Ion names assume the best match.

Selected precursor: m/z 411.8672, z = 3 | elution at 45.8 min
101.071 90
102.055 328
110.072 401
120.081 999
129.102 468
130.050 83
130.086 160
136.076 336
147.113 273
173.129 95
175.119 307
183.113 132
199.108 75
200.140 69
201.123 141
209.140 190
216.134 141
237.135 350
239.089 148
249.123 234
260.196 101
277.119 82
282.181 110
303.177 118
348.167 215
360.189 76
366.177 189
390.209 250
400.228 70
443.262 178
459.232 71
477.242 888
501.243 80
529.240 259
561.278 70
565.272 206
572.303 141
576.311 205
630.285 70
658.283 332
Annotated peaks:
| m/z | ion |
|---|---|
| 101.071 | immonium Q |
| 102.055 | immonium E |
| 110.072 | immonium H |
| 136.076 | immonium Y |
| 175.119 | y1 |
| 209.140 | a2 |
| 237.135 | b2 |
| 303.177 | y2 |
| 348.167 | b3-H2O |
| 366.177 | b3 |
| 390.209 | y3 |
| 459.232 | y4-H2O |
| 477.242 | y4 |
| 501.243 | a4 |
| 529.240 | b4 |
| 576.311 | y5 |
| 630.285 | a5 |
| 658.283 | b5 |
Best hit: HVEYEVSSQR
How sure: very strong, 99%
Mods: none; Theoretical neutral mass: 1232.5786 Da; Matched intensity: 54%; From protein: Sorting nexin-8 (SNX8, Q9Y5X2); Protein positions: 92-101; Protein's organism: Homo sapiens; Residues the ladder does not order: H1-V2

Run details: Organism of origin: Homo sapiens. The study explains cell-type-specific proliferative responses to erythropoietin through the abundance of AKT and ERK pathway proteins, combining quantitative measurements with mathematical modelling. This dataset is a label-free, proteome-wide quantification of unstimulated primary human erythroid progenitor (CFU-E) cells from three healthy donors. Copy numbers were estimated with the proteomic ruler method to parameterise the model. Conditions of this sample: strain: primary erythroid progenitor (CFU-E) cells; material: whole cell lysate; clinical group: healthy donor; treatment: unstimulated, growth factor deprived; method: label-free LC-MS/MS, Q Exactive. Digestion enzyme: trypsin. Fragmentation used: HCD.